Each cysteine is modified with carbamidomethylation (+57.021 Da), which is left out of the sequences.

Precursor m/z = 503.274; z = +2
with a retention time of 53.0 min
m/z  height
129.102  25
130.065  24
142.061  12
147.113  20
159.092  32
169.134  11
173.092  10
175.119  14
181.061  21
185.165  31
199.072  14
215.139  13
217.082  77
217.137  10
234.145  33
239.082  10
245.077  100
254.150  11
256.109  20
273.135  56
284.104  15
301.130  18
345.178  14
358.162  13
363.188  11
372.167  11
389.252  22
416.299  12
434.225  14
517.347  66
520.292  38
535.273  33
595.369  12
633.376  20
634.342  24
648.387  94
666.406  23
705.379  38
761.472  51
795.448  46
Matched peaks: 147.113 = y1+ +K, 416.299 = y3+ +LR, 517.347 = y4+ +T, 648.387 = y5+ +M, 761.472 = y6+ +L, 245.077 = b2+ +DE, 358.162 = b3+ +L, 129.102 = y1-H2O+, 217.082 = a2+
Peptide candidates:
* DELMTLRK	secure, 99%
Modified residues: none | Intensity explained: 41% | Bond coverage: 5 of 7 | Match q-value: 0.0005 | From protein: Transketolase, thiamine diphosphate binding domain protein (tkt, D5RFZ0) | Protein's organism: Fusobacterium nucleatum
Another precursor seems to contribute: NWAVTAESK (2+, m/z 503.25): 234.145 = y2+, 301.130 = b2+, 363.188 = y3+, 372.167 = b3+, 434.225 = y4+, 535.273 = y5+, 634.342 = y6+, 705.379 = y7+

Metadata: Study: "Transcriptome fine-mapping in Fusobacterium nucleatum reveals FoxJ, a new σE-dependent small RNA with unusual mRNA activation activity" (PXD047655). Material from Fusobacterium nucleatum subsp. nucleatum ATCC 23726 was analysed. The study maps transcript 5' and 3' ends in Fusobacterium nucleatum and characterises FoxJ, a sigma E-dependent small RNA. Proteomics compared cells overexpressing FoxJ from a plasmid with empty-plasmid controls, by analysis of an excised SDS gel band and by label-free total proteome analysis. Digest: trypsin. The spectra come from Orbitrap Fusion, and fragmentation was by HCD.